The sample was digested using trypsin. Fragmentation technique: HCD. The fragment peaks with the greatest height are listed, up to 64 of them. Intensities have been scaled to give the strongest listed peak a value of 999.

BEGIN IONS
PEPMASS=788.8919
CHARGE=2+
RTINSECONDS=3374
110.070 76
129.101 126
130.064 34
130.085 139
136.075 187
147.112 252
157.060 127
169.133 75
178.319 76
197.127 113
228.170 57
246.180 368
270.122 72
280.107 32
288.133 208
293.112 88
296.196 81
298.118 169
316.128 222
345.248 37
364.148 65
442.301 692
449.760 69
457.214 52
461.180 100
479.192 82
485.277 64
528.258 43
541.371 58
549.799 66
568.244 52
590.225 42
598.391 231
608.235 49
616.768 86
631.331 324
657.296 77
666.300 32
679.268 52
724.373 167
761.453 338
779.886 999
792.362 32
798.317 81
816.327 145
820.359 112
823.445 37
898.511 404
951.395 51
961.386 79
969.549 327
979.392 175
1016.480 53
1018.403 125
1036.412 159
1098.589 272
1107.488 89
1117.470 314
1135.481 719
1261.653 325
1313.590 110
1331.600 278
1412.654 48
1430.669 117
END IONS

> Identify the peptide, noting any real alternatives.
  Q[Deamidated]WYEAHYGVPVVK 0.99

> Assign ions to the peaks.
110.07 → imm. H
129.10 → y1-H2O
130.09 → y1-NH3
136.08 → imm. Y
147.11 → y1
169.13 → int. VP-CO
197.13 → int. VP
228.17 → y2-H2O
246.18 → y2
288.13 → a2
293.11 → int. YE
296.20 → int. VPV
298.12 → b2-H2O
316.13 → b2
345.25 → y3
364.15 → int. YEA
442.30 → y4
449.76 → y8++
461.18 → b3-H2O
479.19 → b3
485.28 → y9++
541.37 → y5
549.80 → y10++
568.24 → b9++
590.23 → b4-H2O
598.39 → y6
608.24 → b4
616.77 → b10++
631.33 → y11++
657.30 → b11-H2O++
666.30 → b11++
679.27 → b5
724.37 → y12++
761.45 → y7
779.89 → precursor-H2O++
798.32 → b6-H2O
816.33 → b6
898.51 → y8
951.40 → a7
961.39 → b7-H2O
969.55 → y9
979.39 → b7
1018.40 → b8-H2O
1036.41 → b8
1098.59 → y10
1107.49 → a9
1117.47 → b9-H2O
1135.48 → b9
1261.65 → y11
1313.59 → b11-H2O
1331.60 → b11
1412.65 → b12-H2O
1430.67 → b12

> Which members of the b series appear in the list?
b2, b3, b4, b5, b6, b7, b8, b9, b10, b11 and b12.

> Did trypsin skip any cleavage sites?
Missed cleavages: none.

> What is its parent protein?
40S ribosomal protein S8 (RHTO0S_10e04632g, A0A061BDN5, Rhodotorula toruloides), residues 111 to 123 (not unique: other genes encoding it, 2).

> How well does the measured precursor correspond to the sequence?
Computed m/z 788.8934, giving -1.9 ppm error.